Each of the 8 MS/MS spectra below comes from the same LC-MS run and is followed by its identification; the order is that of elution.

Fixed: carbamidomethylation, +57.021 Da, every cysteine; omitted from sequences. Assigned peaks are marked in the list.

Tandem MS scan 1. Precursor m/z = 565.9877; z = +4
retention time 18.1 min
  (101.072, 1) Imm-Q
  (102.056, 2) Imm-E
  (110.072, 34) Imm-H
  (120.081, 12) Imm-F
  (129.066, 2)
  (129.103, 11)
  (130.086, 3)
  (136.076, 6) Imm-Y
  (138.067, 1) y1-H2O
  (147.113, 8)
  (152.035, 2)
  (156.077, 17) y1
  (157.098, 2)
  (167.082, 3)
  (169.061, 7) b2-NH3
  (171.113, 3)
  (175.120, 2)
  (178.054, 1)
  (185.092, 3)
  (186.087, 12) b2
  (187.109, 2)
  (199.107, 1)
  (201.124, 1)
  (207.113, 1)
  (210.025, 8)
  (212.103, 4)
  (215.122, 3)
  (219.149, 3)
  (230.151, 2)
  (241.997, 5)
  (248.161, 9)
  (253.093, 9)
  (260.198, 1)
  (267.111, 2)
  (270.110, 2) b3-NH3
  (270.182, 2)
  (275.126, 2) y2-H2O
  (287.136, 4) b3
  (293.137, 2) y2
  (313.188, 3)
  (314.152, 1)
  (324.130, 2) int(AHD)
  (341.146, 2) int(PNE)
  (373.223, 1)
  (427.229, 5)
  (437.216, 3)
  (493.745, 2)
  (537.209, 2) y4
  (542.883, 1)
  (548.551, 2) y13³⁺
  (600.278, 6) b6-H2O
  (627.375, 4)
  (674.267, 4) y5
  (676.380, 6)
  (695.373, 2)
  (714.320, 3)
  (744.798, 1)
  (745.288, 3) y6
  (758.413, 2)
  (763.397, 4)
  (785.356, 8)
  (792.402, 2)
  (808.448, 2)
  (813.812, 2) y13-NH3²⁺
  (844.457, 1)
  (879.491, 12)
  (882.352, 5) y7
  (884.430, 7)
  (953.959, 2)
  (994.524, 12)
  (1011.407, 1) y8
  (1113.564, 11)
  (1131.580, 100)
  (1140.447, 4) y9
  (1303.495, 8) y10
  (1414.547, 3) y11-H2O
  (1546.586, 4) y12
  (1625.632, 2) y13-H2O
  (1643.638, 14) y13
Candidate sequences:
1) GQTPSFPNEYEEHAHDEHH (very strong, 99%)

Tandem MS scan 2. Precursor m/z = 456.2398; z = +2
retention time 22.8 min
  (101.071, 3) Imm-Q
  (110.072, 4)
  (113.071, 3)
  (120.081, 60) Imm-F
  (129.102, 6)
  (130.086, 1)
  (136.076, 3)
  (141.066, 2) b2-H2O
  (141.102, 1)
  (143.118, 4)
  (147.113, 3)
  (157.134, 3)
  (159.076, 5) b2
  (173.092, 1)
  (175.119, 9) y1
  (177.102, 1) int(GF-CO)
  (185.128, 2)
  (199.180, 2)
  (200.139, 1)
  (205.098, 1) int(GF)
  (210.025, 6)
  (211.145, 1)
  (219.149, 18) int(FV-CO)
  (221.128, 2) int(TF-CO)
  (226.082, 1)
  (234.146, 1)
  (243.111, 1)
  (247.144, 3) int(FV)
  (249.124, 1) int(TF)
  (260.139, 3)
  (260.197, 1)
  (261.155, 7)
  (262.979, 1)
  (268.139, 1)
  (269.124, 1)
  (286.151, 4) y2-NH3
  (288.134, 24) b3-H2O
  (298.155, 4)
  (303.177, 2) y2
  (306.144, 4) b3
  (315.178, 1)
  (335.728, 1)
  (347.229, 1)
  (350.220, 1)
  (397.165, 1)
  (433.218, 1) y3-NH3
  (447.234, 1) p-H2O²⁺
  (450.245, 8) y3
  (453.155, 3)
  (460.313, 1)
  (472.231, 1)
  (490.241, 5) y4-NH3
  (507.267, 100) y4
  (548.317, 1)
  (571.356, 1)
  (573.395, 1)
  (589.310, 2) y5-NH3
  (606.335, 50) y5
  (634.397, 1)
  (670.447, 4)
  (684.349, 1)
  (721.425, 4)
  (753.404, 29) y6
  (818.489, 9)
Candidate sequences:
1) GTFVGFQR (very strong, 99%)

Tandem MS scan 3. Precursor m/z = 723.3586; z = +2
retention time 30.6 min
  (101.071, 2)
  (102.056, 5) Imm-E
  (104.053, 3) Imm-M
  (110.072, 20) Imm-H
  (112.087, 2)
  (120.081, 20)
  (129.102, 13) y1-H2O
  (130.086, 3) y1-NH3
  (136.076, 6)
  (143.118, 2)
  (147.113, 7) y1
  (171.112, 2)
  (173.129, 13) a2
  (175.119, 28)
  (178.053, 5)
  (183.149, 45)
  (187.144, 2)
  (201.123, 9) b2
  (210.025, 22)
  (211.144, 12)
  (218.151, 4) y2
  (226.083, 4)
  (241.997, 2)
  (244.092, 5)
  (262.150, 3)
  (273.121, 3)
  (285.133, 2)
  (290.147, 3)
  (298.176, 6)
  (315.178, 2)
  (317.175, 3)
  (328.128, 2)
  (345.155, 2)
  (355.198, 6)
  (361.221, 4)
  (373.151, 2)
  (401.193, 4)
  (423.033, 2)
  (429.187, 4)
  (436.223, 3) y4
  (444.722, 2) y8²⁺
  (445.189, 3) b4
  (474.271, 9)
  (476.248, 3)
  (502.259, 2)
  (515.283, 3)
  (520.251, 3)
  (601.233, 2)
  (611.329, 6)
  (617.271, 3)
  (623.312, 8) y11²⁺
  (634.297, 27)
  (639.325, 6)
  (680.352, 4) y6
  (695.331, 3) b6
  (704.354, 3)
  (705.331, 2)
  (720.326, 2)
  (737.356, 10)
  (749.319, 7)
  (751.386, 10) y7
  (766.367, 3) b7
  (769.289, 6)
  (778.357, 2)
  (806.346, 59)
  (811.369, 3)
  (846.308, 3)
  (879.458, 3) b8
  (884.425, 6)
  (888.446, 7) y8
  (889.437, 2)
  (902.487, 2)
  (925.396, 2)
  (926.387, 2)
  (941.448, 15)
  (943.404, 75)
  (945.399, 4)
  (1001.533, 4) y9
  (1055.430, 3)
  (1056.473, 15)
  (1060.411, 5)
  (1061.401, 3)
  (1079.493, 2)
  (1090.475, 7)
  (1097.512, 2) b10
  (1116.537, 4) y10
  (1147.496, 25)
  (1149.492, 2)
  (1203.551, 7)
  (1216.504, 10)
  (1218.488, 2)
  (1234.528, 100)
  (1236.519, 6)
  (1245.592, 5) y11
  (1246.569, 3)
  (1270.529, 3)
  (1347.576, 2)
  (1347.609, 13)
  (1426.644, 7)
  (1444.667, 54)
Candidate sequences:
1) SIEDLHALMSMAK (strong, 90%)

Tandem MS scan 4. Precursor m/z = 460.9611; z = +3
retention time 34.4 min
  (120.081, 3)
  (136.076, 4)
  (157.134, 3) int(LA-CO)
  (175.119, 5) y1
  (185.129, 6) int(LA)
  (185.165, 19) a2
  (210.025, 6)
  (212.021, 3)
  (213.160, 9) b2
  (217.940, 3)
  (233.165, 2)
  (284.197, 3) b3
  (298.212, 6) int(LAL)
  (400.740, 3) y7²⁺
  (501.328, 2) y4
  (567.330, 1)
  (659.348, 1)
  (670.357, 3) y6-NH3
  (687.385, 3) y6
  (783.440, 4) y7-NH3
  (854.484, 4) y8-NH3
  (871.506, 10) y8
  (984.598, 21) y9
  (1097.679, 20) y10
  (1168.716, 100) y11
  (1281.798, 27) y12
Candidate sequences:
1) VLALLALGEIGRR (very strong, 99%)

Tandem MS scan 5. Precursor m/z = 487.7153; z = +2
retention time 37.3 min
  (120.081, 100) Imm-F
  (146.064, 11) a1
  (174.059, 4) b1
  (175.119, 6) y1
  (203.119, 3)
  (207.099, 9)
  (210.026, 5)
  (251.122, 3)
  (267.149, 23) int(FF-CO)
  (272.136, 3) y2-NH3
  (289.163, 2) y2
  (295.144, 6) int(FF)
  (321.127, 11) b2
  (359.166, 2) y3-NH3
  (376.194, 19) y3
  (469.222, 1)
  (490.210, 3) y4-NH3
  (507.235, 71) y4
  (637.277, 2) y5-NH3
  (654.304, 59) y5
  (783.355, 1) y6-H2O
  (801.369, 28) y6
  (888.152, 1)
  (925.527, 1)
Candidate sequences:
1) (+42.01)-MFFMSNR (very strong, 99%)

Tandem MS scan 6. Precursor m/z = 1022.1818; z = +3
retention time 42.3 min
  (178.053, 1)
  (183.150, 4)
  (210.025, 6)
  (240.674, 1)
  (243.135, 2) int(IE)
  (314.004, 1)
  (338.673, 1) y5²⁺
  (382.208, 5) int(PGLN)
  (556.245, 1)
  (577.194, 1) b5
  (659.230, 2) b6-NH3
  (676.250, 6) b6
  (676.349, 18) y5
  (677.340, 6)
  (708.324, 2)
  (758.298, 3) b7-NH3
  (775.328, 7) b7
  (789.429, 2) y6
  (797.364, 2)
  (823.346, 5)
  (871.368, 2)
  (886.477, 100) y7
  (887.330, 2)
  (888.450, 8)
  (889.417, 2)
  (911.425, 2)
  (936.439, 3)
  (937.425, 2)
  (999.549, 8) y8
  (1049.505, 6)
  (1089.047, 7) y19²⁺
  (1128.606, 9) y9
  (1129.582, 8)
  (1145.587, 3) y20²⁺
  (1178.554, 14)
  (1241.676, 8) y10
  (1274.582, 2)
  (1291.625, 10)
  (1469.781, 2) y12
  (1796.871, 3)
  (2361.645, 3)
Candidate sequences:
1) SDEMNVVLPGLNPNDDIIEIPIPEQFR (strong, 90%)

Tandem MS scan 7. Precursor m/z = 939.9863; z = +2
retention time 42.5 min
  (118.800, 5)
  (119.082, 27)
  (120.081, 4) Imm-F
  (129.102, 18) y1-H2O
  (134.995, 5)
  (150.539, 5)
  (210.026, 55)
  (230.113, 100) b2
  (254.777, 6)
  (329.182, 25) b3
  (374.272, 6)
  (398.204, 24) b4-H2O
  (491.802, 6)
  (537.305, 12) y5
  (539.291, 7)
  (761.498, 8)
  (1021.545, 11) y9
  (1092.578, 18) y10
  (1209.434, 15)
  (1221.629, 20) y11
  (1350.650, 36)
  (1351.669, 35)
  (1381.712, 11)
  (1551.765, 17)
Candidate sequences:
1) TQVSIEEAEELLAAFTK (strong, 90%)

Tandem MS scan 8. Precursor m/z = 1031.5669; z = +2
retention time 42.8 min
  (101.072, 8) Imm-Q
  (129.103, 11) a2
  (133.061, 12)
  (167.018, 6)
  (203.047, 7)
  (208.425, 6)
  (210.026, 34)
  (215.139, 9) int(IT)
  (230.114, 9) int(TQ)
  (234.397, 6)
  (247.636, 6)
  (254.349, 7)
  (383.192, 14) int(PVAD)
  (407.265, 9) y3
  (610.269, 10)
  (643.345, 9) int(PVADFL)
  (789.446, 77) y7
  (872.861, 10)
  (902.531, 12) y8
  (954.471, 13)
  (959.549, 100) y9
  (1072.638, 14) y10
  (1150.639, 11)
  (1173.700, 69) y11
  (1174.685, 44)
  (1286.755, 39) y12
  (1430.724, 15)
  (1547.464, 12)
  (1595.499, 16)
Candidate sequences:
1) GVTQENFITLGLPVADFLK (strong, 90%)

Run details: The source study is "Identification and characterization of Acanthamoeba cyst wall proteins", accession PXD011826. In terms of species, the sample is from Acanthamoeba castellanii str. Neff. Recorded for this sample: strain: Neff; material: purified mature cyst walls. The proteins were cleaved with trypsin.